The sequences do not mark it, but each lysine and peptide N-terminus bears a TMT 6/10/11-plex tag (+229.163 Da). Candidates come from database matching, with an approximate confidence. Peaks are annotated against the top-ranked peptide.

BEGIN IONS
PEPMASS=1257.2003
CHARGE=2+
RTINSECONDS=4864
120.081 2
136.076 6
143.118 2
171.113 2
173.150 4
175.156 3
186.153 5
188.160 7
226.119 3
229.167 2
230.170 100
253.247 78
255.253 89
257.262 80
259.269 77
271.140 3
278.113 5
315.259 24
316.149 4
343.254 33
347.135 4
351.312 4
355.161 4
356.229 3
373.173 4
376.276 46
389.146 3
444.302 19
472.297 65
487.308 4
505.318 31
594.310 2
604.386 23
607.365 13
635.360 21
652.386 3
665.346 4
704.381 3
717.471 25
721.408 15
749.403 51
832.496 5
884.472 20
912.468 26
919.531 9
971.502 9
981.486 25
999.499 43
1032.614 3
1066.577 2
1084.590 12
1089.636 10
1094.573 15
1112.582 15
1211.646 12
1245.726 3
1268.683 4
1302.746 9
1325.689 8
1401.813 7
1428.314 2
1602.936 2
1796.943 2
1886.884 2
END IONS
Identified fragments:
imm. Y 136.076
int(GI-CO) 143.118
int(GI) 171.113
tag ion 230.170
int(GGVG) 271.140
int(YN) 278.113
a1 315.259
int(ISD) 316.149
b1 343.254
int(GISD) 373.173
y1 376.276
a2 444.302
b2 472.297
y2-H2O 487.308
y2 505.318
y3 604.386
a3 607.365
b3 635.360
y4 717.471
a4 721.408
b4 749.403
y5 832.496
a5 884.472
b5 912.468
y6 919.531
a6 971.502
b6-H2O 981.486
b6 999.499
y7 1032.614
a7 1084.590
y8 1089.636
b7-H2O 1094.573
b7 1112.582
b8 1211.646
y10 1245.726
b9 1268.683
y11 1302.746
b10 1325.689
y12 1401.813
Likeliest peptide: LEYNYSIVGGVGISDIVEK
Certainty: confident
Mods: only the fixed ones
Molecular formula: C109[13C]8H187N23[15N]2O35
Error: +1.2 ppm
Bonds covered: 18 of 18
Protein match: Bet v I/Major latex protein domain-containing protein (KIW84_040915, A0A9D4XA50)
Position in protein: 79-97

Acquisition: Sample origin: Lathyrus oleraceus subsp. oleraceus. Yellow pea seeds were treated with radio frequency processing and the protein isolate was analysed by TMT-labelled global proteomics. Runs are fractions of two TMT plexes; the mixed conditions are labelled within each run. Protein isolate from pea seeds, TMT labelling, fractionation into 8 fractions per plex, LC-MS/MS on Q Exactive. Experimental condition: material: seed protein isolate. Cleavage enzyme: trypsin. The mass spectrometer was Q Exactive.